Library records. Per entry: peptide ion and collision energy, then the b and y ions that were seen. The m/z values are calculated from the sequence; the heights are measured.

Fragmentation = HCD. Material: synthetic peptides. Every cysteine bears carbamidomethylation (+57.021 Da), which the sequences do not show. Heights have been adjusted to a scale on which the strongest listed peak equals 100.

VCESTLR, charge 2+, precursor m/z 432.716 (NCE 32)
(175.119 27.0%) <y1>|(260.106 15.0%) <b2>|(288.203 6.0%) <y2>|(383.182 13.0%) <y6++>|(389.251 8.0%) <y3>|
(476.283 57.0%) <y4>|(605.325 100.0%) <y5>|(765.356 81.0%) <y6>

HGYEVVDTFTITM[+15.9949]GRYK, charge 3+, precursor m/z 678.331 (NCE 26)
(147.113 5.0%) <y1>|(195.088 50.0%) <b2>|(310.176 10.0%) <y2>|(343.169 5.0%) <b6++>|(358.151 15.0%) <b3>|
(386.195 22.5%) <y6++>|(400.682 5.0%) <b7++>|(442.737 15.0%) <y7++>|(451.206 20.0%) <b8++>|(487.194 17.5%) <b4>|
(493.260 35.0%) <y8++>|(523.299 27.5%) <y4>|(524.740 10.0%) <b9++>|(575.264 40.0%) <b10++>|(586.262 35.0%) <b5>|
(617.318 40.0%) <y10++>|(670.334 37.5%) <y5>|(674.832 10.0%) <y11++>|(682.330 10.0%) <b12++>|(685.330 30.0%) <b6>|
(724.366 10.0%) <y12++>|(771.382 100.0%) <y6>|(773.900 15.0%) <y13++>|(800.357 55.0%) <b7>|(838.422 20.0%) <y14++>|
(862.409 5.0%) <b15++>|(884.466 45.0%) <y7>|(901.405 42.5%) <b8>|(919.953 45.0%) <y15++>|(948.464 82.5%) <y16++>|
(985.514 52.5%) <y8>|(1048.473 22.5%) <b9>|(1149.521 22.5%) <b10>|(1233.630 5.0%) <y10>|(1348.657 5.0%) <y11>

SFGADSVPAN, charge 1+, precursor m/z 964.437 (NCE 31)
(133.061 6.0%) <y1>|(204.098 7.0%) <y2>|(235.108 9.0%) <b2>|(292.129 13.0%) <b3>|(301.151 100.0%) <y3>|
(363.166 9.0%) <b4>|(400.219 5.0%) <y4>|(478.193 14.0%) <b5>|(565.225 10.0%) <b6>|(664.294 7.0%) <b7>

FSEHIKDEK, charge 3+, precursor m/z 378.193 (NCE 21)
(147.113 4.0%) <y1>|(235.108 3.0%) <b2>|(276.155 20.0%) <y2>|(316.684 2.0%) <y5++>|(385.214 9.0%) <y6++>|
(391.182 2.0%) <y3>|(429.211 20.0%) <b7++>|(449.735 14.0%) <y7++>|(493.251 100.0%) <y8++>|(519.277 4.0%) <y4>|
(632.361 4.0%) <y5>|(769.420 1.0%) <y6>

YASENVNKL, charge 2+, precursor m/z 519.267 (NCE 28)
(132.102 3.0%) <y1>|(235.108 45.0%) <b2>|(260.197 8.0%) <y2>|(322.140 6.0%) <b3>|(374.240 13.0%) <y3>|
(402.217 3.0%) <y7++>|(451.182 1.0%) <b4>|(453.719 2.0%) <b8++>|(473.308 5.0%) <y4>|(565.225 2.0%) <b5>|
(587.351 16.0%) <y5>|(664.294 4.0%) <b6>|(716.394 10.0%) <y6>|(778.337 3.0%) <b7>|(803.426 100.0%) <y7>|
(874.463 35.0%) <y8>|(906.432 3.0%) <b8>

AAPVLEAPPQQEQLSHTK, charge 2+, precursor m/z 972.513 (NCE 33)
(240.134 11.0%) <b3>|(248.160 2.0%) <y2>|(339.203 12.0%) <b4>|(385.219 5.0%) <y3>|(452.287 9.0%) <b5>|
(472.251 4.0%) <y4>|(581.329 23.0%) <b6>|(585.336 2.0%) <y5>|(598.307 3.0%) <y10++>|(646.833 33.0%) <y11++>|
(652.366 11.0%) <b7>|(682.352 5.0%) <y12++>|(713.394 4.0%) <y6>|(803.415 2.0%) <y14++>|(842.437 4.0%) <y7>|
(901.476 5.0%) <y16++>|(970.495 3.0%) <y8>|(1098.554 3.0%) <y9>|(1195.607 14.0%) <y10>|(1292.659 100.0%) <y11>|
(1363.696 20.0%) <y12>|(1492.739 8.0%) <y13>|(1605.823 3.0%) <y14>

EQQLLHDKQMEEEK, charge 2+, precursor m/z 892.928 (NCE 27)
(258.108 7.0%) <b2>|(276.155 34.0%) <y2>|(386.167 32.0%) <b3>|(405.198 30.0%) <y3>|(499.251 39.0%) <b4>|
(534.241 13.0%) <y4>|(612.335 13.0%) <b5>|(755.354 15.0%) <b12++>|(764.377 37.0%) <y12++>|(793.340 13.0%) <y6>|
(819.875 70.0%) <b13++>|(828.406 54.0%) <y13++>|(864.421 37.0%) <b7>|(921.435 32.0%) <y7>|(1036.462 39.0%) <y8>|
(1173.521 100.0%) <y9>|(1286.604 26.0%) <y10>|(1380.658 12.0%) <b11>